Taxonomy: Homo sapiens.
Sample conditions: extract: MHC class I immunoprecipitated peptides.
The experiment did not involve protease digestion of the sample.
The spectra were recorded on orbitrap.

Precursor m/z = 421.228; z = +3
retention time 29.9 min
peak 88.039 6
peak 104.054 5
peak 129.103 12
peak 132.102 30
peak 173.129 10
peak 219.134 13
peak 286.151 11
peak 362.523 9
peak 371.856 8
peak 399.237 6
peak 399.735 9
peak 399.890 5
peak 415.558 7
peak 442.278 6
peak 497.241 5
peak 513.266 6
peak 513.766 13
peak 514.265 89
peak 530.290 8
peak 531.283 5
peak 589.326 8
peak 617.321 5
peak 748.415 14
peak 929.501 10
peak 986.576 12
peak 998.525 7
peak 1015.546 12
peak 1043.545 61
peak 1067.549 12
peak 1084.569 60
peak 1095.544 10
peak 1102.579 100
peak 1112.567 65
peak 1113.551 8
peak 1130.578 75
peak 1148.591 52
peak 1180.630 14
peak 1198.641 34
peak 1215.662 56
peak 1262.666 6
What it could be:
* REIDKRMNSI - 60%
* REIDKRMNSL - 40%
The sequence fits with Ile and with Leu.
Precursor neutral mass: 1260.662 Da
Annotation for the leading candidate:
- immonium D, 88.039
- immonium M, 104.054
- y1, 132.102
- y2, 219.134
- b2, 286.151
- b3, 399.237
- b6(2+), 399.735
- parent-17(3+), 415.558
- b4-17, 497.241
- b8-18(2+), 513.266
- b8-17(2+), 513.766
- b4, 514.265
- int. KRMN, 530.290
- y6, 748.415
- b7, 929.501
- a8, 1015.546
- b8, 1043.545
- a9, 1102.579
- b9-18, 1112.567
- b9-17, 1113.551
- b9, 1130.578